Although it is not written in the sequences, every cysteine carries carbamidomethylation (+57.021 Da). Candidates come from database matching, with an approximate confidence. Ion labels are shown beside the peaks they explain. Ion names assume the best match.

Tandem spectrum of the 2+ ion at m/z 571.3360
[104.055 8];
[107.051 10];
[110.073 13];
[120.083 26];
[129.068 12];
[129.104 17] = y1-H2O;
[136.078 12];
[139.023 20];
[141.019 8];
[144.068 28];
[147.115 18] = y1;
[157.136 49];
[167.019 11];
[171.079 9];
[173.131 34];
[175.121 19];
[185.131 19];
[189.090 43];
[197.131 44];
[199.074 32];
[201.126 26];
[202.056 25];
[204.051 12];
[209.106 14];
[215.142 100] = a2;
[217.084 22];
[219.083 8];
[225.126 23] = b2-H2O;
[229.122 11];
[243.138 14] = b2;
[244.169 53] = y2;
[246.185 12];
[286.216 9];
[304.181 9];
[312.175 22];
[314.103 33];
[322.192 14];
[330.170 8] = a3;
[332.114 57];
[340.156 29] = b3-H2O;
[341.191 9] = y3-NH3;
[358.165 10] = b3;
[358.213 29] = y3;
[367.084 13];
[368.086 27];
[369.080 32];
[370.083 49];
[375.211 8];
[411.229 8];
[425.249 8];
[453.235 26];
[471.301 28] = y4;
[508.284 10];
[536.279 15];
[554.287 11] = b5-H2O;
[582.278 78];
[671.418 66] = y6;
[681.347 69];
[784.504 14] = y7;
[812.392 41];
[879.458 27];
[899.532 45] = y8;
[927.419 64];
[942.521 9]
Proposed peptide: EIDLTVLNPK
Confidence: almost certain
Elemental formula: C51H88N12O17
Measured neutral mass: 1140.657 Da
Probably mixed in: DTDMVEMFR (2+, m/z 572.25): y1 175.121, b2 217.084, y2 322.192, b3 332.114, y3 453.235, y4 582.278, y5 681.347, y6 812.392, y7 927.419

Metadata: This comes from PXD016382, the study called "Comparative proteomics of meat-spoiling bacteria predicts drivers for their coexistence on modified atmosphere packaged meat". Peptides were produced with trypsin as the protease. Mass spectrometer Q Exactive HF-X, fragmentation HCD.